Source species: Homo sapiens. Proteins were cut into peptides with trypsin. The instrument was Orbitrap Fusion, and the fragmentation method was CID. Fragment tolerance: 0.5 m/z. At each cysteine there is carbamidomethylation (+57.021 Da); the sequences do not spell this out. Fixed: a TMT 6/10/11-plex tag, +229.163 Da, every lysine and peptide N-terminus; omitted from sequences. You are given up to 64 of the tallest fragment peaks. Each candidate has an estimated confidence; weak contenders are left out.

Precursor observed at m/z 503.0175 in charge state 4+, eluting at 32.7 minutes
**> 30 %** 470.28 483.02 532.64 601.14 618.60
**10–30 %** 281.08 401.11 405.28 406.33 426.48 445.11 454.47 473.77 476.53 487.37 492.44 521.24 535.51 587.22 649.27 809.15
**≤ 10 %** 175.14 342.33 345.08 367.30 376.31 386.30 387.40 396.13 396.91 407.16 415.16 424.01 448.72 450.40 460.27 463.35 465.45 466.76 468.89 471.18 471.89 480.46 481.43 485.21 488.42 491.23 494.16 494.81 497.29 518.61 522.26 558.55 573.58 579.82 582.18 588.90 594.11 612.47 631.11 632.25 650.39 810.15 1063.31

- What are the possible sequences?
  * KTYIVHCQDCAR (secure)

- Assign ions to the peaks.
  175.14 = y(1) | 401.11 = b(6)^3 | 405.28 = y(6)^2 | 406.33 = y(3) | 407.16 = y(3) isotope | 426.48 = b(3)^2 | 454.47 = b(7)^3 | 473.77 = y(7)^2 | 483.02 = b(4)^2 | 497.29 = b(8)^3 | 521.24 = y(4) | 522.26 = y(4) isotope | 532.64 = b(5)^2 | 535.51 = b(9)^3 | 579.82 = y(9)^2 | 587.22 = b(1) | 601.14 = b(6)^2 | 632.25 = y(5)-NH3 | 649.27 = y(5) | 650.39 = y(5) isotope | 809.15 = y(6) | 810.15 = y(6) isotope